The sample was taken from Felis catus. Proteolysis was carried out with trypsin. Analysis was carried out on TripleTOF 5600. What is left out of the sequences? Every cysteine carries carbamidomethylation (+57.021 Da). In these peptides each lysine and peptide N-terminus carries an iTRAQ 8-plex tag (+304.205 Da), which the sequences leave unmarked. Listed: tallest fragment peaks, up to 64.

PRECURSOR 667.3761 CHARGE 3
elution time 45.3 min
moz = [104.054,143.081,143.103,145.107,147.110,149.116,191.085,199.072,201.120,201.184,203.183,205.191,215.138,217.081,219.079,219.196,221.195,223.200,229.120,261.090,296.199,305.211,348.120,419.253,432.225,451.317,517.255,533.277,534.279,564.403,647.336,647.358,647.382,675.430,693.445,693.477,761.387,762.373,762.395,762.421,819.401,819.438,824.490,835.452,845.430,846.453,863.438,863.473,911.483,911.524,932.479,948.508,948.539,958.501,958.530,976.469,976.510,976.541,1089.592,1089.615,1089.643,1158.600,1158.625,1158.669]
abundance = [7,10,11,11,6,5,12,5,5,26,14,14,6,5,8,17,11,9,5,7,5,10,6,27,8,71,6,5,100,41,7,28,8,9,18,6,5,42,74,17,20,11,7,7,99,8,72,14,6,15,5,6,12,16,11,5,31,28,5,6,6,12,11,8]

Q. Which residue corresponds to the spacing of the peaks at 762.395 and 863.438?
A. Subtraction gives 101.043, which matches the residue mass of threonine (T) (101.048).

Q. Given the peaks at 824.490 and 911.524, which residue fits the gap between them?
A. Observed 87.034, residue mass 87.032, matched to serine (S).

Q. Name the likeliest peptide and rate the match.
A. NDLDTLLSMEIK - high, 99%

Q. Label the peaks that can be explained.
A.
b2	534.279
b5-H2O	845.430
b4	762.395
b5	863.438
y1	451.317
y2	564.403
b6	976.510
b3	647.358
b1	419.253
y3	693.445
b6-H2O	958.501
y5	911.524
internal SM-CO	191.085
b8-H2O	1158.625
cleaved tag	305.211
y3-H2O	675.430
internal SM	219.079
y4	824.490
internal ME	261.090
imm. M	104.054
b7	1089.615
internal TL	215.138
b2-NH3	517.255
internal SME	348.120
internal DL	229.120
internal DT	217.081
internal DT-H2O	199.072

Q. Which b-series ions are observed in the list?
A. b1, b2, b3, b4, b5, b6 and b7.